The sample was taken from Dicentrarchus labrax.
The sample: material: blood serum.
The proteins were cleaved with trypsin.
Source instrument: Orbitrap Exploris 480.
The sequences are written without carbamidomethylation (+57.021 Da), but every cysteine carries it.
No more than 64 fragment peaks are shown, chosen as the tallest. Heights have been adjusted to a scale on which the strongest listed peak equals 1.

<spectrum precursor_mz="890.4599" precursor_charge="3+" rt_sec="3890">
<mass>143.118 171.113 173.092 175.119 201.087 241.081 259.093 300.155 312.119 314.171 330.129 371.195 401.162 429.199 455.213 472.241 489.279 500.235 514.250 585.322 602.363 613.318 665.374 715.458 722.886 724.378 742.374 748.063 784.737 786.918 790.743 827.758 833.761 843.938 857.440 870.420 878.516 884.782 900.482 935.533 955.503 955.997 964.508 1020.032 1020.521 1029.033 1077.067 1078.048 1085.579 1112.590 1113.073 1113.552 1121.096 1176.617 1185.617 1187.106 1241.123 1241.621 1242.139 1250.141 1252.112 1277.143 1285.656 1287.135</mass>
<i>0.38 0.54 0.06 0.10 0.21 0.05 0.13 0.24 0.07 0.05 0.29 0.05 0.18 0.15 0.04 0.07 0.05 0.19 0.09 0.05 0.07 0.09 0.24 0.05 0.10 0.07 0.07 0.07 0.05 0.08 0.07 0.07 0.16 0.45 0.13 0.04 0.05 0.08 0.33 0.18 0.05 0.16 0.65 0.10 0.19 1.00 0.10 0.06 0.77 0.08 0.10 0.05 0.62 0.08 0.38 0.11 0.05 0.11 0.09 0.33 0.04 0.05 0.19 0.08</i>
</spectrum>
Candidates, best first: {"VAEEALEQINQDRTHGYILSLNR": "99%"}
Mods: none | Monoisotopic mass: 2668.3569 Da | Precursor mass error: +0.4 ppm | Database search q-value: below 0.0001 | Neutral mass: 2668.358 Da | Residues the ladder does not order: R13-H15, S20-N22
Explained peaks: 1029.033: y17++, 1085.579: y18++, 964.508: y16++, 1121.096: y19++, 171.113: b2, 843.938: y14++, 143.118: a2, 1185.617: y20++, 900.482: y15++, 1250.141: y21++, 330.129: AEE internal, 300.155: b3, 665.374: y11++, 201.087: AE internal, 1020.521: y17-NH3++, 500.235: b5, 1285.656: y22++, 935.533: y8, 833.761: y21+++, 955.997: y16-NH3++, 429.199: b4, 259.093: EE internal, 857.440: y22+++, 1241.621: y21-NH3++, 175.119: y1, 722.886: y12++, 1020.032: y17-H2O++, 1077.067: y18-NH3++, 613.318: b6, 884.782: parent-NH3+++, 1112.590: y19-NH3++, 1176.617: y20-H2O++, 786.918: y13++, 312.119: AEE-H2O internal, 742.374: b7, 602.363: y5, 472.241: a5, 790.743: y20+++, 173.092: AE-CO internal, 955.503: y16-H2O++, 715.458: y6, 1241.123: y21-H2O++, 371.195: LEQ internal, 241.081: EE-H2O internal, 878.516: y7, 314.171: EAL internal, 1277.143: y22-NH3++, 489.279: y4, 585.322: a6, 870.420: b8